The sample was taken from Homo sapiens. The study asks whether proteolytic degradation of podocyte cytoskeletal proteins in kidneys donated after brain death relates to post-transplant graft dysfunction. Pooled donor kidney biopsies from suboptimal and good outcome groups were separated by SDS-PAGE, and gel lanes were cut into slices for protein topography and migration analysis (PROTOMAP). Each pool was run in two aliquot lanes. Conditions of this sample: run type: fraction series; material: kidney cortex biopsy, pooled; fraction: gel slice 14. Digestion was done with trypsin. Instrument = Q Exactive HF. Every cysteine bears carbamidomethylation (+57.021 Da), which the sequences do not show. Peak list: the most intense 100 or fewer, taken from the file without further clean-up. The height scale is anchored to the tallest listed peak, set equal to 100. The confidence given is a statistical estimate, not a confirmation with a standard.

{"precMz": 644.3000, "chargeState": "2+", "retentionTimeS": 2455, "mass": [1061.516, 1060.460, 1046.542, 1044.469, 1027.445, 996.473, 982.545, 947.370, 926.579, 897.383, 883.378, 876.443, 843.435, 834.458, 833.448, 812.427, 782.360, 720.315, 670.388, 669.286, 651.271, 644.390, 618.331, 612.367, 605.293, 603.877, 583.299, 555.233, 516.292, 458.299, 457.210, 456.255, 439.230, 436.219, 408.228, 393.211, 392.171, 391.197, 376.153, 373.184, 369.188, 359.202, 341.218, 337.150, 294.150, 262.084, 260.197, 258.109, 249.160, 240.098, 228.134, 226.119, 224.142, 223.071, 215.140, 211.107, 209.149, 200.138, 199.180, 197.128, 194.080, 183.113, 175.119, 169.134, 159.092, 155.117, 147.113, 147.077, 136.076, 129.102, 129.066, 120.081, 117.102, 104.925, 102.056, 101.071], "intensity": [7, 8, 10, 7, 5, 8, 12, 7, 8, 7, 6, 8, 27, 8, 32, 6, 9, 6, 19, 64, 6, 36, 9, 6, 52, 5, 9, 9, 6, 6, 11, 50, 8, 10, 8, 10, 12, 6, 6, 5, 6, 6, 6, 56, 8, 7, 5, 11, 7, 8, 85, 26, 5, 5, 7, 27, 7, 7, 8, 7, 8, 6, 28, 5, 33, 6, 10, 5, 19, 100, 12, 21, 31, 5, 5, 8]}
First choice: VQLYDPDYM(+15.99)K, 99%
Mods: oxidation on M9; Chemical formula: C58H86N12O19S; Monoisotopic mass: 1286.5853 Da; Mass error: +0.1 ppm; Order not fixed by the main ion series: V1-Q2, Y4-D5, P6-D7
Peaks accounted for: 101.071 imm Q; 129.102 y1-H2O+; 136.076 imm Y; 147.113 y1+; 200.138 a2+; 211.107 b2-NH3+; 228.134 b2+; 294.150 y2+; 341.218 b3+; 393.211 y3-CH4SO+; 457.210 y3+; 605.293 y5-CH4SO+; 651.271 y5-H2O+; 669.286 y5+; 720.315 y6-CH4SO+; 883.378 y7-CH4SO+; 947.370 y7+; 1060.460 y8+